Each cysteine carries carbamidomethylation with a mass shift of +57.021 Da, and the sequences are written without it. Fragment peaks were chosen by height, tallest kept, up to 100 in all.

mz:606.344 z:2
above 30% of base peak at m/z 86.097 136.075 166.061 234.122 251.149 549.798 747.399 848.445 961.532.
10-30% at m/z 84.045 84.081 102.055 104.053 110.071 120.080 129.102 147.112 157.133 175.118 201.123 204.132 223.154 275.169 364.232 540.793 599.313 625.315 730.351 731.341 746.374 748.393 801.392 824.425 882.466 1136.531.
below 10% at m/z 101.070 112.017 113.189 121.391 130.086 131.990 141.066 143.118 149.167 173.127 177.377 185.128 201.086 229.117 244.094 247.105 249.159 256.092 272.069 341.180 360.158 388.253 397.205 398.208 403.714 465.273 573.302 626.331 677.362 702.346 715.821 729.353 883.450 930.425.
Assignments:
ion	m/z
immonium K-NH3	84.081
immonium L/I	86.097
immonium H	110.071
immonium F	120.080
y1-H2O	129.102
y1-NH3	130.086
y1	147.112
int(LA-CO)	157.133
int(LA)	185.128
y2	204.132
a2	223.154
b2	251.149
y3	275.169
b3	364.232
y4	388.253
b7-H2O^2+	403.714
y10-H2O^2+	540.793
y10^2+	549.798
b6	677.362
y7	747.399
b7	824.425
y8	848.445
y9	961.532
Proposed sequence: IHLTPDFLAGK
Estimated probability: 99%
Modifications: none
Formula: C57H90N14O15
Monoisotopic mass: 1210.6710 Da
Share of listed intensity explained: 53%
Order not fixed by the main ion series: P5-D6

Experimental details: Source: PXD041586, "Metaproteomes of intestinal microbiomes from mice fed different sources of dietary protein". Study of how the source of dietary protein changes gut microbiota composition and function in mice, using metaproteomics of fecal samples. Conventional and germ-free C57BL/6J mice were fed a series of defined diets (soy, casein, brown rice, yeast, pea, egg white protein at 20% or 40%) for one week each, with feces collected at the end of each week. Sample details: strain: C57BL/6J; material: feces; treatment: 20% casein protein diet. The protease here was trypsin. How were the spectra acquired? On Q Exactive HF, using HCD.